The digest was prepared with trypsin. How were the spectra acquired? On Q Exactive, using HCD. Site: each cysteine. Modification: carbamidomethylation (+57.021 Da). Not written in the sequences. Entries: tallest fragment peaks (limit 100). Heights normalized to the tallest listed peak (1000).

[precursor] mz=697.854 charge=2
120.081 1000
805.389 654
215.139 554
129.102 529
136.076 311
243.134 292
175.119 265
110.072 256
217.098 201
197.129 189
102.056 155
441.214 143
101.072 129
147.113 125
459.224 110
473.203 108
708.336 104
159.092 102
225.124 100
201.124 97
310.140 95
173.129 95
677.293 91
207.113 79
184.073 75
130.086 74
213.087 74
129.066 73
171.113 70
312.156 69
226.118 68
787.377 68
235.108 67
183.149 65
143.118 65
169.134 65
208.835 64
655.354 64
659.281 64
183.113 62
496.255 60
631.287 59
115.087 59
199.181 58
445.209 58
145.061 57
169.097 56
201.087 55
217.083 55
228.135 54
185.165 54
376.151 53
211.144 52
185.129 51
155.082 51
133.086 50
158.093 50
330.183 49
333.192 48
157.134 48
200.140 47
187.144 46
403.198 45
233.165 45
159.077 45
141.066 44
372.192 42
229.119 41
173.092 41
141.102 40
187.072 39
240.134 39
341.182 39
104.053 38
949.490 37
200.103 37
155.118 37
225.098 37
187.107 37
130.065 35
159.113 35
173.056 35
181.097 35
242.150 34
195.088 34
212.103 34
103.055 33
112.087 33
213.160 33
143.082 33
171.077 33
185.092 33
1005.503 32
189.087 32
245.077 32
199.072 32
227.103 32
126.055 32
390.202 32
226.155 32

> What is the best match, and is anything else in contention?
ELFSIPPDYWK, 99%

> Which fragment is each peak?
102.056  a1
120.081  immonium F
129.102  y1-H2O
130.086  y1-NH3
136.076  immonium Y
147.113  y1
159.092  immonium W
173.129  SI-CO internal
183.113  SI-H2O internal
183.149  IP-CO internal
185.092  PD-CO internal
201.124  SI internal
207.113  FS-CO internal
211.144  IP internal
213.087  PD internal
215.139  a2
217.098  FS-H2O internal
225.124  b2-H2O
235.108  FS internal
243.134  b2
310.140  PPD internal
333.192  y2
372.192  b3-H2O
376.151  PDY internal
390.202  b3
403.198  y6^2
459.224  b4-H2O
473.203  PPDY internal
496.255  y3
659.281  PPDYW internal
708.336  y5
787.377  y6-H2O
805.389  y6
1005.503  y8

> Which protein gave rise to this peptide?
Uncharacterized protein (BOX15_Mlig007627g1, A0A267ENW8), residues 586 to 596 (not unique: other genes encoding it, 2).

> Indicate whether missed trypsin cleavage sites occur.
Zero.

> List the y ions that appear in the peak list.
y1, y2, y3, y5, y6 and y8.